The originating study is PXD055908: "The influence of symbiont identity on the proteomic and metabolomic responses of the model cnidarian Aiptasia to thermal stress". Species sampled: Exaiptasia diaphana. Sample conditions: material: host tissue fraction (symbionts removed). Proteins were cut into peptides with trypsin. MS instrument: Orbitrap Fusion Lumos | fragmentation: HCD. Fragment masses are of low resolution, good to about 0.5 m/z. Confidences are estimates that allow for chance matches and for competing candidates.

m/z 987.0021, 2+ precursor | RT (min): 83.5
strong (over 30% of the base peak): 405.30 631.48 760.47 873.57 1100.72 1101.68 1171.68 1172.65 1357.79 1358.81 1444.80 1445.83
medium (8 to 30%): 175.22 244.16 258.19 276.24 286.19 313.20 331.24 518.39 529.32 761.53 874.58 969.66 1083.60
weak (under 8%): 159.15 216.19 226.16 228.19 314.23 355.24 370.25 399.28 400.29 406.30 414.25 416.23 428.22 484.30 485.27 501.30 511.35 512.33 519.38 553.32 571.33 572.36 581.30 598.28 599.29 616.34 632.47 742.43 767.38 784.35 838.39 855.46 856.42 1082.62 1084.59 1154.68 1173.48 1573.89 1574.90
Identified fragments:
- y1 +R, 175.22
- y2 +T, 276.24
- y3 +E, 405.30
- y4 +I, 518.39
- y5 +L, 631.48
- y6 +E, 760.47
- y7 +L, 873.57
- y9 +NL, 1100.72
- y10 +A, 1171.68
- y11 +W, 1357.79
- y12 +S, 1444.80
- y13 +E, 1573.89
- b3 +DGI, 286.19
- b4 +N, 400.29
- b5 +E, 529.32
- b6 +S, 616.34
- y6-18, 742.43
- y8-17, 969.66
- y10-17, 1154.68
- b5-18, 511.35
- b5-17, 512.33
- b6-18, 598.28
- b6-17, 599.29
- b7-18, 784.35
- b8-18, 855.46
- b10-17, 1083.60
- a3 or y2-18, 258.19
- immonium W, 159.15
- y3+i, 406.30
- y4+i, 519.38
- y5+i, 632.47
- y6+i, 761.53
- y7+i, 874.58
- b10-17+i, 1084.59
- y9+i, 1101.68
- y10+i, 1172.65
- y11+i, 1358.81
- y12+i, 1445.83
- y13+i, 1574.90
Assignment: DGINESWANLLELIETR
Reliability: 99%
Mods: none | Molecular formula: C86H137N23O30 | Theoretical neutral mass: 1971.9902 Da | Error: -0.3 ppm | Share of listed intensity explained: 84% | Bond coverage: 13 of 16 | Neutral mass: 1971.990 Da